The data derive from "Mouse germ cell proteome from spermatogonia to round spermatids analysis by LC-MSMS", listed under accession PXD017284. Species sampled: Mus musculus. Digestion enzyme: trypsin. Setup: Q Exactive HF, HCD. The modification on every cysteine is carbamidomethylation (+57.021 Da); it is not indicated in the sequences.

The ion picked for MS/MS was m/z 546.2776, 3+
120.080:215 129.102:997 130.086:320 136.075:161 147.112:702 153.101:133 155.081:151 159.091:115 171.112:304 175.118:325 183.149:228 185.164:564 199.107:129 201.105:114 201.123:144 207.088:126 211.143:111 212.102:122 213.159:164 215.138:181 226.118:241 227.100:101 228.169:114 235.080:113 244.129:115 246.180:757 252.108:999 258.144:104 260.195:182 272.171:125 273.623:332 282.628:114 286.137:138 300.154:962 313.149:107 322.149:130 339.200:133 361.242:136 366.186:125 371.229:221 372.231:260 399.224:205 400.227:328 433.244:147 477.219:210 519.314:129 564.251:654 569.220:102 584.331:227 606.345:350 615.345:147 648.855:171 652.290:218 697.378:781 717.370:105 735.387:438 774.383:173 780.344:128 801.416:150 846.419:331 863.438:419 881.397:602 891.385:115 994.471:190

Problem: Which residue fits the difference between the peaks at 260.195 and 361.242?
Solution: That is a gap of 101.047, so it matches threonine (T) (residue mass 101.048).

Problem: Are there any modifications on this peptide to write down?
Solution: No, none.

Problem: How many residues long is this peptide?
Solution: Residue count: 15.

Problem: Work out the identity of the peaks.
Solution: {"y1": 147.112, "y2": 260.195, "y3": 361.242, "y5": 519.314, "y6": 606.345, "y7": 735.387, "y8": 863.438, "b2": 252.108, "b4": 477.219, "b5": 564.251, "b5++": 282.628, "b7": 774.383, "y1-H2O": 129.102, "y1-NH3": 130.086, "y7-H2O": 717.370, "y8-NH3": 846.419, "b2-NH3": 235.080, "b5-H2O++": 273.623, "b6-H2O++": 322.149, "int PQS": 313.149, "int PLQ": 339.200}

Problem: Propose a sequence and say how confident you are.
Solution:
* HNPQSPLQESSATLK | 0.99

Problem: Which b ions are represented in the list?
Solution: b2, b4, b5 and b7.